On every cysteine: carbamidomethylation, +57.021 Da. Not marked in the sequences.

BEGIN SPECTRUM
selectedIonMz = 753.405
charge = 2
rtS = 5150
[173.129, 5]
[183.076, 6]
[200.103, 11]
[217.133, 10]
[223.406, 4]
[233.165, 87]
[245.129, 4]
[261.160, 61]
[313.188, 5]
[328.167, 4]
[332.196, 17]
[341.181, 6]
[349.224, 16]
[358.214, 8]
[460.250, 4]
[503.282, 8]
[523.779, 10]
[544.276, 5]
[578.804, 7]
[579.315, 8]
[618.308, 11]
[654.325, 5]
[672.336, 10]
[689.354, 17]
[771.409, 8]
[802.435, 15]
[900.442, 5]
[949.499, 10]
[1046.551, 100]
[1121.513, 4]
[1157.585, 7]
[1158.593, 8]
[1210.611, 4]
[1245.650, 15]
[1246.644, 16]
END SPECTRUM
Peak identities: 503.28 is y4 | 618.31 is y5 +D | 802.44 is y7 +LA | 949.50 is y8 +F | 1046.55 is y9 +P | 523.78 is y9^2 | 1245.65 is y11 +AQ | 261.16 is b2 +FI | 332.20 is b3 +A | 460.25 is b4 +Q | 1157.59 is y10-17 | 578.80 is y10-18^2 | 233.17 is a2 | 200.10 is int(AQ) | 217.13 is int(PF-28) | 245.13 is int(PF) | 313.19 is int(IAQ) | 358.21 is int(PFL) | 544.28 is int(PFLAD) | 672.34 is int(PFLADQ) | 1158.59 is y10-17 M+1 | 1246.64 is y11 M+1
ID: FIAQPFLADQVEK (almost certain, 99%)
Calculated mass: 1504.7926 Da | Share of listed intensity explained: 83% | Bonds covered: 7 of 12 | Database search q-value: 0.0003 | Protein match: Proteasome subunit beta (RvY_18368-1, A0A1D1W5K2) | Position in protein: 180-192 | Protein's organism: Ramazzottius varieornatus | Observed mass: 1504.795 Da | Order not fixed by the main ion series: F1-I2, L7-A8, Q10-K13

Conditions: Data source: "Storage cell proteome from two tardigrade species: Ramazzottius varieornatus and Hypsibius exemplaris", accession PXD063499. The study covers Ramazzottius varieornatus and Hypsibius exemplaris. Sample conditions: material: storage cells; treatment: starved 48 h. The peptides come from proteins digested with trypsin. Spectra were recorded on Orbitrap Exploris 480 using HCD fragmentation.